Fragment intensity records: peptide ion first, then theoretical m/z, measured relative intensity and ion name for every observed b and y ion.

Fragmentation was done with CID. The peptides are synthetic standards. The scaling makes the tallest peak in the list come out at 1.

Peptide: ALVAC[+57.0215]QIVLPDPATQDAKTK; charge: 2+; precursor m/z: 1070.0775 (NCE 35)
	355.23	0.02 <b4>
	376.26	0.01 <y3>
	447.29	0.03 <y4>
	515.26	0.02 <b5>
	537.77	0.01 <y10++>
	562.32	0.03 <y5>
	586.30	0.05 <y11++>
	642.84	0.01 <y12++>
	643.32	0.06 <b6>
	690.38	0.03 <y6>
	692.38	0.03 <y13++>
	756.41	0.24 <b7>
	791.43	0.05 <y7>
	812.95	0.02 <y15++>
	855.48	0.28 <b8>
	862.46	0.01 <y8>
	892.96	0.02 <y16++>
	928.48	0.04 <y17++>
	959.52	0.97 <y9>
	968.56	0.39 <b9>
	1034.56	0.04 <y19++>
	1074.54	0.02 <y10>
	1171.60	1.00 <y11>
	1180.64	0.07 <b11>
	1277.69	0.01 <b12>
	1284.68	0.51 <y12>
	1383.75	0.27 <y13>
	1449.78	0.01 <b14>
	1496.83	0.06 <y14>
	1624.89	0.02 <y15>
	1692.86	0.02 <b16>
	1784.92	0.02 <y16>
	1891.99	0.01 <b18>

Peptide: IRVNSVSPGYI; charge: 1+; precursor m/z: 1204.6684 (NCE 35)
	369.26	0.01 <b3>
	449.24	0.04 <y4>
	483.30	0.02 <b4>
	536.27	0.06 <y5>
	570.34	0.02 <b5>
	669.40	0.02 <b6>
	722.37	0.02 <y7>
	756.44	0.03 <b7>
	910.51	0.02 <b9>
	1073.57	0.12 <b10>
	1091.58	1.00 <y10>

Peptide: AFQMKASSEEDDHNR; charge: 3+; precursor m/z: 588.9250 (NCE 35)
	175.12	0.02 <y1>
	213.61	0.07 <y3++>
	219.11	0.10 <b2>
	271.13	0.08 <y4++>
	289.16	0.11 <y2>
	328.64	0.09 <y5++>
	339.18	0.01 <b6++>
	347.17	0.15 <b3>
	393.16	0.13 <y6++>
	426.21	0.19 <b8++>
	426.22	0.19 <y3>
	457.68	0.05 <y7++>
	478.21	0.06 <b4>
	501.20	0.12 <y8++>
	541.25	0.16 <y4>
	544.72	0.22 <y9++>
	555.25	0.02 <b10++>
	580.23	0.60 <y10++>
	606.31	0.02 <b5>
	612.76	0.01 <b11++>
	644.28	0.47 <y11++>
	656.27	0.21 <y5>
	670.28	0.03 <b12++>
	677.34	0.07 <b6>
	709.80	1.00 <y12++>
	738.81	0.04 <b13++>
	773.83	0.73 <y13++>
	785.32	0.15 <y6>
	795.83	0.02 <b14++>
	847.37	0.08 <y14++>
	851.41	0.03 <b8>
	914.36	0.05 <y7>
	980.45	0.08 <b9>
	1001.39	0.03 <y8>
	1088.42	0.04 <y9>
	1109.49	0.02 <b10>
	1159.46	0.05 <y10>
	1224.52	0.03 <b11>
	1287.56	0.01 <y11>
	1339.55	0.03 <b12>

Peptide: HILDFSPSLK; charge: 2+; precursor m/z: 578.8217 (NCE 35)
	251.15	0.34 <b2>
	260.20	0.02 <y2>
	266.16	0.01 <y5++>
	339.69	0.01 <y6++>
	347.23	0.03 <y3>
	357.18	0.01 <b6++>
	364.23	0.04 <b3>
	397.21	0.01 <y7++>
	405.71	0.01 <b7++>
	444.28	0.07 <y4>
	449.23	0.01 <b8++>
	453.75	0.01 <y8++>
	479.26	0.12 <b4>
	505.77	0.01 <b9++>
	510.29	0.01 <y9++>
	531.31	0.05 <y5>
	626.33	0.03 <b5>
	678.38	0.16 <y6>
	713.36	0.04 <b6>
	793.41	0.18 <y7>
	810.41	0.01 <b7>
	897.45	0.03 <b8>
	906.49	1.00 <y8>
	1010.53	0.04 <b9>
	1019.58	0.12 <y9>

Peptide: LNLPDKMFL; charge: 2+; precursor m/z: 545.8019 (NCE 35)
	228.13	0.45 <b2>
	279.17	0.14 <y2>
	327.17	0.01 <y5++>
	341.20	0.44 <b6++>
	341.22	0.44 <b3>
	375.70	0.01 <y6++>
	406.72	0.02 <b7++>
	410.21	0.02 <y3>
	432.24	0.08 <y7++>
	438.27	0.01 <b4>
	480.25	0.20 <b8++>
	489.26	0.02 <y8++>
	538.31	0.01 <y4>
	553.30	0.01 <b5>
	653.33	0.02 <y5>
	681.39	0.03 <b6>
	750.39	1.00 <y6>
	812.43	0.20 <b7>
	863.47	0.26 <y7>
	959.50	0.31 <b8>
	977.51	0.02 <y8>

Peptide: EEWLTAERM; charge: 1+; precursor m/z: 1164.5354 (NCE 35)
	435.20	0.01 <y3>
	445.17	0.03 <b3>
	506.24	0.03 <y4>
	558.26	0.02 <b4>
	607.29	0.03 <y5>
	659.30	0.02 <b5>
	720.37	0.02 <y6>
	730.34	0.03 <b6>
	859.38	0.02 <b7>
	906.45	1.00 <y7>
	1015.48	0.41 <b8>
	1035.49	0.42 <y8>

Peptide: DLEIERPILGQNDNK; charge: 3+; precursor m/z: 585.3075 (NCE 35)
	188.59	0.01 <y3++>
	229.12	0.18 <b2>
	245.62	0.01 <y4++>
	261.16	0.02 <y2>
	309.65	0.01 <y5++>
	338.16	0.02 <y6++>
	358.16	0.18 <b3>
	376.18	0.01 <y3>
	394.70	0.04 <y7++>
	427.22	0.01 <b7++>
	451.24	0.01 <y8++>
	471.24	0.10 <b4>
	483.77	0.03 <b8++>
	490.23	0.02 <y4>
	568.82	0.05 <b10++>
	577.82	0.05 <y10++>
	600.29	0.02 <b5>
	618.28	0.02 <y5>
	632.85	0.01 <b11++>
	642.34	0.35 <y11++>
	675.31	0.13 <y6>
	698.88	0.61 <y12++>
	747.38	0.01 <b13++>
	756.39	0.04 <b6>
	763.40	1.00 <y13++>
	788.39	0.05 <y7>
	819.94	0.01 <y14++>
	853.44	0.01 <b7>
	901.47	0.01 <y8>
	966.53	0.03 <b8>
	998.53	0.02 <y9>
	1079.61	0.01 <b9>
	1136.63	0.01 <b10>

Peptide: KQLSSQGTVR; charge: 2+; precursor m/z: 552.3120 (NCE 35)
	175.12	0.18 <y1>
	257.16	0.04 <b2>
	274.19	0.05 <y2>
	280.66	0.02 <y5++>
	370.24	0.09 <b3>
	375.24	0.03 <y3>
	424.24	0.04 <y8++>
	432.26	0.16 <y4>
	457.28	0.10 <b4>
	465.26	0.01 <b9++>
	488.26	0.21 <y9++>
	560.32	0.13 <y5>
	647.35	0.13 <y6>
	672.37	0.04 <b6>
	729.39	0.03 <b7>
	734.38	0.54 <y7>
	830.44	0.03 <b8>
	847.46	1.00 <y8>
	929.51	0.47 <b9>
	975.52	0.96 <y9>